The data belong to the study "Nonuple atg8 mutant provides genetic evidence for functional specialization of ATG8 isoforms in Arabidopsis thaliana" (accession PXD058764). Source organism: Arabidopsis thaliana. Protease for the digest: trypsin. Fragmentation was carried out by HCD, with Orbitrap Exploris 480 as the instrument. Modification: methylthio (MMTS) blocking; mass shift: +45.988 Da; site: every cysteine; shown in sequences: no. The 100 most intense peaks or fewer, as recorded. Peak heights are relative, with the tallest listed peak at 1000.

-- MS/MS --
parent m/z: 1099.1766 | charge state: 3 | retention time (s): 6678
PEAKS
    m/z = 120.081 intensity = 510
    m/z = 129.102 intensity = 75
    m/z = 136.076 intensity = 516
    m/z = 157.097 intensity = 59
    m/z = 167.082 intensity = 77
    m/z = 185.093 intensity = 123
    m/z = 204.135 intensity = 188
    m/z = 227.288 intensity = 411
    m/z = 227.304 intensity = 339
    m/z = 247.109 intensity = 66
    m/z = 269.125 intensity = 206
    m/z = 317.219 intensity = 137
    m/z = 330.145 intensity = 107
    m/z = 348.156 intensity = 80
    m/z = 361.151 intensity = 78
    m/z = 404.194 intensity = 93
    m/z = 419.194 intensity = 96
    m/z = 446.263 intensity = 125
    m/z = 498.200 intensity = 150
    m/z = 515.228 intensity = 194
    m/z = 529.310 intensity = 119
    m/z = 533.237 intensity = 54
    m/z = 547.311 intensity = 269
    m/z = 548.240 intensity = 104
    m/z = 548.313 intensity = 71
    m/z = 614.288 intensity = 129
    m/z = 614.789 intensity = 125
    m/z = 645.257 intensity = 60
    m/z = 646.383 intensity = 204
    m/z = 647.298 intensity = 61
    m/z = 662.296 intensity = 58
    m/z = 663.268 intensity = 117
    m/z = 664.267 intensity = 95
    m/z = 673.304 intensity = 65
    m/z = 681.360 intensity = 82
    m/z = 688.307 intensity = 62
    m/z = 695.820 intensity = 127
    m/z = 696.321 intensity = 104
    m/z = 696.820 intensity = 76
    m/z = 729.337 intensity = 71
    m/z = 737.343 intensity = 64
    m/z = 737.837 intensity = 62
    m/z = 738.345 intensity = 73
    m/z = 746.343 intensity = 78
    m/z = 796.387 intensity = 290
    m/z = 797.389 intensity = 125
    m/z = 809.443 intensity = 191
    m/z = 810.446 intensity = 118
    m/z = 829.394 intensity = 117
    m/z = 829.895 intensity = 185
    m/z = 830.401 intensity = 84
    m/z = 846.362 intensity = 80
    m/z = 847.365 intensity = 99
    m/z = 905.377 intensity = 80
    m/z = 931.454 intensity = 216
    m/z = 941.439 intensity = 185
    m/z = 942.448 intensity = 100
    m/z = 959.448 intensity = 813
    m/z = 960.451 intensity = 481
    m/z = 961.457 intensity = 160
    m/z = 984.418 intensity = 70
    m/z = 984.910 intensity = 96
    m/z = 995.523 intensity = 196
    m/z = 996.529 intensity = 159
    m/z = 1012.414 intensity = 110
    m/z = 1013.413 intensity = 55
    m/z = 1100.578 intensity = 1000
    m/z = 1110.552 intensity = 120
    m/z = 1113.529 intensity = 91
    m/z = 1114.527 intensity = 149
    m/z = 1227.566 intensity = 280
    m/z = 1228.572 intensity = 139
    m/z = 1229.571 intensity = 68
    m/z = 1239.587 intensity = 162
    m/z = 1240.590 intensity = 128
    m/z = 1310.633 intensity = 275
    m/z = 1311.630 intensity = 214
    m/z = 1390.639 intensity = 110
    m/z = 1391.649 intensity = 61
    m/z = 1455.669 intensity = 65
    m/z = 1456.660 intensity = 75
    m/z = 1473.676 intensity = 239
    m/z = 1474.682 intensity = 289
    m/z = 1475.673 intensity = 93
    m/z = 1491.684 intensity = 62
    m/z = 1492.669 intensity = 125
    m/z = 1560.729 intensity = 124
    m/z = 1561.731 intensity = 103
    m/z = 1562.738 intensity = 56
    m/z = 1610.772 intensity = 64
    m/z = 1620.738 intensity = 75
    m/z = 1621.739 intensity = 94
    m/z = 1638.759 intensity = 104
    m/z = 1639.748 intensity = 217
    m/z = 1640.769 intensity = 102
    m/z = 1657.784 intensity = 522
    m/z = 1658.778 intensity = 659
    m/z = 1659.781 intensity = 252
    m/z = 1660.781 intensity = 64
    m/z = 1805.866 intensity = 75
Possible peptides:
#1 LTITHDDYPGNYTFPSYAEDWYVTELGK (0.99)
Modified residues: none
Chemical formula: C153H211N33O49
Error: +1.4 ppm
Share of listed intensity explained: 69%
Cleavages seen: 19 of 27
Observed mass: 3294.508 Da
Fragment assignments:
y2 204.135
y3 317.219
y4 446.263
y5 547.311
y6 646.383
y7 809.443
y8 995.523
y9 1110.552
y10 1239.587
y11 1310.633
y13 1560.729
y14 1657.784
y14^2 829.394
b6 681.360
b7 796.387
b8 959.448
b10 1113.529
b11 1227.566
b11^2 614.288
b12 1390.639
b12^2 695.820
b13 1491.684
b13^2 746.343
b14 1638.759
y1-H2O 129.102
y12-NH3 1456.660
b8-H2O 941.439
b14-H2O 1620.738
a8 931.454
internal-PS-CO 157.097
internal-PS-H2O 167.082
internal-PS 185.093
internal-PGN 269.125
internal-PSY-H2O 330.145
internal-PSY 348.156
internal-PSYA 419.194
internal-PGNYT 533.237
internal-PSYAE 548.240
internal-PSYAED 663.268
immonium F 120.081
immonium Y 136.076
y5 13C 548.313
b11^2 13C 614.789
internal-PSYAED 13C 664.267
b12^2 13C 696.321
b12^2 13C2 696.820
b7 13C 797.389
y7 13C 810.446
y14^2 13C 829.895
y14^2 13C2 830.401
b8-H2O 13C 942.448
b8 13C 960.451
b8 13C2 961.457
y8 13C 996.529
b11 13C 1228.572
b11 13C2 1229.571
y10 13C 1240.590
y11 13C 1311.630
b12 13C 1391.649
y13 13C 1561.731
y13 13C2 1562.738
b14-H2O 13C 1621.739
y14 13C 1658.778
y14 13C2 1659.781
y14 13C3 1660.781